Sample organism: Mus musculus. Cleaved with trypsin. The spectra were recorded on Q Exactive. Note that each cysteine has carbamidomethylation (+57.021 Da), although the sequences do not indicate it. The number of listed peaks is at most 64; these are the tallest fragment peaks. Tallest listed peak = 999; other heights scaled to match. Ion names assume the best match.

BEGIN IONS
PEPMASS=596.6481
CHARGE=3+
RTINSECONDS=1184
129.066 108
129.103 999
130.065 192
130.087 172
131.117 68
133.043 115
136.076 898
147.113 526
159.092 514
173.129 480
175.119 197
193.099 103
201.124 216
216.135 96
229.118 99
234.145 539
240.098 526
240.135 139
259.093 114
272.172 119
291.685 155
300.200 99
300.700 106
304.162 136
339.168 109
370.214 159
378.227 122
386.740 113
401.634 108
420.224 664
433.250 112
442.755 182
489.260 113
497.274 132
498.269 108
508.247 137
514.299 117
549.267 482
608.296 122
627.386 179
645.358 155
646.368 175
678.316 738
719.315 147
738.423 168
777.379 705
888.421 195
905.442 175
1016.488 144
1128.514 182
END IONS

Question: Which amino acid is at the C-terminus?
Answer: That is lysine (K).

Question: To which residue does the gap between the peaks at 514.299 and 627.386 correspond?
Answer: The spacing comes out at 113.087. That corresponds to leucine or isoleucine (L/I), residue mass 113.084.

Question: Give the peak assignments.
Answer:
129.103	b2(2+)
130.087	y1-NH3
147.113	y1
159.092	imm W
201.124	int VE-CO
216.135	y2-H2O
229.118	int VE
234.145	y2
259.093	int EE
378.227	b6(2+)
420.224	y3
433.250	b7-H2O(2+)
497.274	b4-NH3
498.269	int QLQQ
508.247	y8-H2O(2+)
514.299	b4
549.267	y4
627.386	b5
678.316	y5
738.423	b6-NH3
777.379	y6
905.442	y7

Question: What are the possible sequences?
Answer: KKEQLQQQVEEWSK
Probability correct: 99%
Runners-up: -

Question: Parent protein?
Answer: Transport and Golgi organization protein 1 homolog (Mia3, Q8BI84), residues 1386 to 1399.

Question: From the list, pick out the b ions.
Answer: b2, b4, b5 and b6.

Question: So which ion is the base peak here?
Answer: The identity of the m/z 129.103 peak is b2(2+): the first 2 residues (KK), charge 2+.